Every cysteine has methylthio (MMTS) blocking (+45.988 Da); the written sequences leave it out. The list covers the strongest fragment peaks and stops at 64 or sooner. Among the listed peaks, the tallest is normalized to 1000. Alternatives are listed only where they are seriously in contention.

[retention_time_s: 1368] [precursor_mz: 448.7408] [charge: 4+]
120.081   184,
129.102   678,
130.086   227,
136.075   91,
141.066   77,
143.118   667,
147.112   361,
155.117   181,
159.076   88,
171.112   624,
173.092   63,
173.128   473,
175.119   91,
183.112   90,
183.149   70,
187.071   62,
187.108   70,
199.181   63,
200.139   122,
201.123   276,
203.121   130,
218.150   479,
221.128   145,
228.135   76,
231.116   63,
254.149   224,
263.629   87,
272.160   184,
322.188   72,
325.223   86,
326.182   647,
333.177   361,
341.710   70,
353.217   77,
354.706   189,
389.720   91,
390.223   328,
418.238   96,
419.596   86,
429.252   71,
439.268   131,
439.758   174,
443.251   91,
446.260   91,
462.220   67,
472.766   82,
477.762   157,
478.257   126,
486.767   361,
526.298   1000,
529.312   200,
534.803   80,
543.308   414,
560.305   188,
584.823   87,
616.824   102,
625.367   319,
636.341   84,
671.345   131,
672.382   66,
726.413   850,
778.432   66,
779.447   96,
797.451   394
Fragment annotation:
ion	m/z
y1 +K	147.11
y2 +A	218.15
y3 +D	333.18
y4 +I	446.26
y5 +N	560.31
b7(2+)	443.25
b8(2+) +S	486.77
b9(2+) +L	543.31
b10(2+) +M[+15.9949]	616.82
y1-H2O	129.10
y1-NH3	130.09
y2-H2O	200.14
y2-NH3	201.12
b8-H2O(2+)	477.76
b8-NH3(2+)	478.26
immonium F	120.08
Match: KENFRPISLM[+15.9949]NIDAK (confidence 0.99)
Modified residues: oxidation on M10 | Bond coverage: 8 of 14 | From protein: LINE-1 retrotransposable element ORF2 protein (O00370) | Organism: Homo sapiens | Measured neutral mass: 1790.934 Da | Order not fixed by the main ion series: K1-I7

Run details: Organism(s): Homo sapiens. Recorded for this sample: material: purified full-length ORF2p protein; treatment: BS3 cross-linker. The protein sample was treated with trypsin for digestion. Fragmentation: HCD; instrument: Orbitrap Exploris 480.